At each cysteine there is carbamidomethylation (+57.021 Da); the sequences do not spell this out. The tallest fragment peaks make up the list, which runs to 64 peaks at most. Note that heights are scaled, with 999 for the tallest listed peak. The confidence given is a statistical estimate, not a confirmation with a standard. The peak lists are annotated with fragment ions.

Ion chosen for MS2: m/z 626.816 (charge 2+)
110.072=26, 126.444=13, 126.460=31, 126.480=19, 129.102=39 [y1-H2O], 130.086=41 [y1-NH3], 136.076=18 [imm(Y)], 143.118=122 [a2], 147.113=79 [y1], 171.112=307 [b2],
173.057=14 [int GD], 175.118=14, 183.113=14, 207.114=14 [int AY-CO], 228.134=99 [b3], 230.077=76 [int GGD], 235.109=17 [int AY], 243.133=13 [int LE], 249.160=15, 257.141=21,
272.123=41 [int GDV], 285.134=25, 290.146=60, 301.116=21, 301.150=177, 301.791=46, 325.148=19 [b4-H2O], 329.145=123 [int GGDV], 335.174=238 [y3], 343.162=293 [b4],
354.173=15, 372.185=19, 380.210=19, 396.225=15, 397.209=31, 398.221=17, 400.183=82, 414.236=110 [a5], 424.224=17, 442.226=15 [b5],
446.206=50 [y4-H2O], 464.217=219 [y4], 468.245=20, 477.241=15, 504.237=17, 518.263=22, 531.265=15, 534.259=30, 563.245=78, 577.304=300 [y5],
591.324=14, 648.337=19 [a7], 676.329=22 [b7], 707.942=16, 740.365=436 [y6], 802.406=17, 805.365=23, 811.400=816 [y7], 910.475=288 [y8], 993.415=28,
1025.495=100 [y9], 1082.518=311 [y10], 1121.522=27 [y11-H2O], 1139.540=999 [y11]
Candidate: IGGDVAYLEGMK, near certain
Chemical formula: C55H89N13O18S; Calculated mass: 1251.6169 Da; Share of listed intensity explained: 84%; Backbone bonds with an ion: 10 of 11; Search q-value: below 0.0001; Protein: Phosphoribosylaminoimidazole carboxylase (SMACR_02914, A0A8S9A0F3); Residues: 617-628; Organism: Sordaria macrospora; Observed mass: 1251.617 Da

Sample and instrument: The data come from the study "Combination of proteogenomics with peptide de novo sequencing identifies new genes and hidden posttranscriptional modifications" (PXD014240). The sample is from Sordaria macrospora. Sample conditions: strain: R19027 (wild type); genotype: wild type; genome: PRJNA391581; material: mycelium; time: 7 days; medium: BMM liquid medium; method: trypsin digestion, pH 8. The proteins were cleaved with trypsin.